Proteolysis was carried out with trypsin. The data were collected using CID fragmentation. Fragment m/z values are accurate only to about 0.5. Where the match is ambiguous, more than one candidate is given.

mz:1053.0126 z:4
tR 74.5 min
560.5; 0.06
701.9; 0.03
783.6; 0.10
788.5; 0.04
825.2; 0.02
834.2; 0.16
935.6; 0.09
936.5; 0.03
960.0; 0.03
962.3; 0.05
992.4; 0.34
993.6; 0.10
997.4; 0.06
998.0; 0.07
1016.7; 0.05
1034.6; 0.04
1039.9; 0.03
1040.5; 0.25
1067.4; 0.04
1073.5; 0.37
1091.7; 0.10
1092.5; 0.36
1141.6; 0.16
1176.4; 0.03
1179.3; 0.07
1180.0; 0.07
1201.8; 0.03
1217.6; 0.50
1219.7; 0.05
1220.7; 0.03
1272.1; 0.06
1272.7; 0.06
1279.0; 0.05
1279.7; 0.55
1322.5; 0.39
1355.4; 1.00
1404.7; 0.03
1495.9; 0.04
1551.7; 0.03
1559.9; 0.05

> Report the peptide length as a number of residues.
Peptide length = 36 residues.

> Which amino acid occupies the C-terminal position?
K, that is, lysine.

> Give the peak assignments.
560.5 = y4 | 701.9 = b12++ | 783.6 = b13++ | 788.5 = y6 | 834.2 = b14++ | 935.6 = y7 | 936.5 = y7 M+1 | 992.4 = y8 | 993.6 = y8 M+1 | 1040.5 = b18++ or b27+++ | 1073.5 = b28+++ | 1091.7 = y9 | 1092.5 = b29+++ | 1141.6 = b30+++ | 1201.8 = y11-H2O | 1217.6 = b32+++ | 1219.7 = y11 | 1220.7 = y11 M+1 | 1272.1 = y22++ | 1279.7 = b33+++ | 1355.4 = b35+++ | 1495.9 = b25++ | 1559.9 = b27++

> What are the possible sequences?
GKWVHPEIDNPEYTPDSNLYKYDDIGAVGFDLWQVK
P(correct): 0.99

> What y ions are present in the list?
y4, y6, y7, y8, y9, y11 and y22.

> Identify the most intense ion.
Peak m/z 1355.4 -> b35+++: the first 35 residues (GKWVHPEIDNPEYTPDSNLYKYDDIGAVGFDLWQV), charge 3+.

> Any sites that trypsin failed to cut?
The enzyme failed to cut after K2 and K21, giving a count of 2.